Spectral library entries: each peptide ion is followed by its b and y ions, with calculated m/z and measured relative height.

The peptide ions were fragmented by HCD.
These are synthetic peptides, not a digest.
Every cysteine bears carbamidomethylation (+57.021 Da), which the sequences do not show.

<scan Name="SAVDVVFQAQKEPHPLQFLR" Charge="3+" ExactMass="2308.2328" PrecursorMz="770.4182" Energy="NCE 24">
<masses>159.076 373.172 472.240 504.293 732.410 768.894 773.467 796.439 869.973 919.507 1026.555</masses>
<heights>250 500 500 749 250 500 749 250 999 749 500</heights>
<ann>"b2" "b4" "b5" "y8++" "y12++" "b14++" "y6" "y13++" "y14++" "y15++" "y17++"</ann>
</scan>

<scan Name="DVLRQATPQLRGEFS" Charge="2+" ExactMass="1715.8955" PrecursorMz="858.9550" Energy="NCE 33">
<masses>106.050 215.103 253.118 328.187 484.288 505.275 612.346 639.867 683.383 695.365 708.367 732.900 751.907 784.431 801.442 806.434 836.426 933.479 1009.543 1034.526 1105.564 1122.627 1233.622</masses>
<heights>10 150 100 40 160 20 40 180 60 50 40 260 60 300 999 150 20 310 120 110 160 50 190</heights>
<ann>"y1" "b2" "y2" "b3" "b4" "b9++" "b5" "b11++" "b6" "y12++" "y6" "b13++" "y13++" "b7" "y14++" "b14++" "y7" "y8" "b9" "y9" "y10" "b10" "y11"</ann>
</scan>

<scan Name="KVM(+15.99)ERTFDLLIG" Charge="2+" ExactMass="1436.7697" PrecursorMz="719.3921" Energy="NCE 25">
<masses>189.123 302.207 512.250 568.792 625.334 681.876 1023.493 1136.577 1210.614 1249.661</masses>
<heights>90 10 100 290 999 569 30 40 20 80</heights>
<ann>"y2" "y3" "b8++" "b9++" "b10++" "b11++" "b8" "b9" "y10" "b10"</ann>
</scan>

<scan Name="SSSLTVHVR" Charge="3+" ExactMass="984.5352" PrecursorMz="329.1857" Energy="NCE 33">
<masses>175.071 175.119 206.127 255.661 274.187 306.185 362.727 411.246 510.315 611.362 724.446 811.478</masses>
<heights>170 769 250 70 270 90 30 699 470 999 130 10</heights>
<ann>"b2" "y1" "y3++" "y4++" "y2" "y5++" "y6++" "y3" "y4" "y5" "y6" "y7"</ann>
</scan>